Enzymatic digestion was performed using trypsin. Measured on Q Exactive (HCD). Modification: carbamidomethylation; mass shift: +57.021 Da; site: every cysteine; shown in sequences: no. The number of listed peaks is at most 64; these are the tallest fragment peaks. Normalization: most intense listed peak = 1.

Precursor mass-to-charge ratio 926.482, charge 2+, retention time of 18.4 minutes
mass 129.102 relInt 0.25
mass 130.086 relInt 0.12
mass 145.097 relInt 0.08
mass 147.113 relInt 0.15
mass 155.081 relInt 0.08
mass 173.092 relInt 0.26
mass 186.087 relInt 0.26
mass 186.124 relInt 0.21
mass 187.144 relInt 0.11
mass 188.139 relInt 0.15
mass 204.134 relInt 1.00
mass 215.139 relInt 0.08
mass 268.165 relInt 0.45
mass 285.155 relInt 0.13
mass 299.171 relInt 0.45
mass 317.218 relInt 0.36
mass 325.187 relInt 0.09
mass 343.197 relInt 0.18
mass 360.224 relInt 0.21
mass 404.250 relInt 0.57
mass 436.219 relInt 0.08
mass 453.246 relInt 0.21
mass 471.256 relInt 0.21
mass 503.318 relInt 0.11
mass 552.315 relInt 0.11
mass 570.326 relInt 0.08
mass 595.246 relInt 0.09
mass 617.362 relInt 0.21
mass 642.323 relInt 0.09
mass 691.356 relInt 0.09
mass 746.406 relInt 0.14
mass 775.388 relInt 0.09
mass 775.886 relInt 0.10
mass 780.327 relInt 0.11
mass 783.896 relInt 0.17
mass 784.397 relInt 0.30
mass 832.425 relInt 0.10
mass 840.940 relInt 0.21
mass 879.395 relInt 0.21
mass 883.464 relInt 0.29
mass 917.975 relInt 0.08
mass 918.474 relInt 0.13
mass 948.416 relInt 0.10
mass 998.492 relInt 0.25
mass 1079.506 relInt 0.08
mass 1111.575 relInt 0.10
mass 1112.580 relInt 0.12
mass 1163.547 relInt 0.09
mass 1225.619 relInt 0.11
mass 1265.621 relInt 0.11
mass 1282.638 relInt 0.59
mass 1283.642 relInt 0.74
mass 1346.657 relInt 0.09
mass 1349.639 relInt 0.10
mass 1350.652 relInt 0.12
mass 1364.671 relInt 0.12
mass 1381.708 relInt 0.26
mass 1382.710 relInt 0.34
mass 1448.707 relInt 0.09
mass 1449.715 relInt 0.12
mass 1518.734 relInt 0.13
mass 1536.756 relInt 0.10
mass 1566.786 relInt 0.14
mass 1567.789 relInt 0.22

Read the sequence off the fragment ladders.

The precursor sits at m/z 926.482 with charge 2+, so the neutral mass is 1850.949 Da.

Take water plus a proton (19.018) as the start and read the y series from the C-terminus:
y1 147.113: +128.095 = K
y2 204.134: +57.021 = G
y3 317.218: +113.084 = L/I
y4 404.250: +87.032 = S
y5 503.318: +99.068 = V
y6 617.362: +114.044 = N
y7 746.406: +129.044 = E
y8 883.464: +137.058 = H
y9 998.492: +115.028 = D
y10 1111.575: +113.083 = L/I
y11 1225.619: +114.044 = N
y12 1282.638: +57.019 = G
y13 1381.708: +99.070 = V
y15 1566.786: +185.078 = perhaps A + N, or G + Q (order unknown)
Whole peptide (MH+) minus the last y ion: 285.17 = a stretch that the mass alone does not identify

For the b series, read from the N-terminus and start from a proton (1.007):
b2 173.092: +172.085 = perhaps A + T (order unknown)
b4 343.197: +170.105 = perhaps A + V, or G + L/I (order unknown)
b5 471.256: +128.059 = Q
b6 570.326: +99.070 = V
b? 1349.639: +779.313 = a stretch that the mass alone does not identify
b? 1448.707: +99.068 = V

The complement of y 1566.786 lies 113.09 from b 173.092: L/I
The complement of y 1566.786 lies 57.02 from b 343.197: G

Partial sequence: [172.085 Da]LGQVGNLDHENVSLGK. Read L as L or I.

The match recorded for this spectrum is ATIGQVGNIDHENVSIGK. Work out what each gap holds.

172.085 = AT (calculated 172.085)
The whole peptide comes to 1850.949 Da, against 1850.949 measured.

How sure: 0.99
Ion assignments:
mz,ion
129.102,y1-H2O
130.086,y1-NH3
145.097,a2
147.113,y1
155.081,b2-H2O
173.092,b2
186.087,int GQ
186.124,y2-H2O
187.144,int TI-CO
204.134,y2
215.139,int TI
268.165,b3-H2O
285.155,int GQV
299.171,int IGQ
317.218,y3
325.187,b4-H2O
343.197,b4
404.250,y4
453.246,b5-H2O
471.256,b5
503.318,y5
552.315,b6-H2O
570.326,b6
617.362,y6
691.356,y13++
746.406,y7
775.388,y15-NH3++
775.886,y15-NH3++ isotope
783.896,y15++
784.397,y15++ isotope
883.464,y8
917.975,precursor-NH3++
918.474,precursor-NH3++ isotope
998.492,y9
1111.575,y10
1112.580,y10 isotope
1225.619,y11
1265.621,y12-NH3
1282.638,y12
1283.642,y12 isotope
1349.639,b13
1350.652,b13 isotope
1364.671,y13-NH3
1381.708,y13
1382.710,y13 isotope
1448.707,b14
1449.715,b14 isotope
1566.786,y15
1567.789,y15 isotope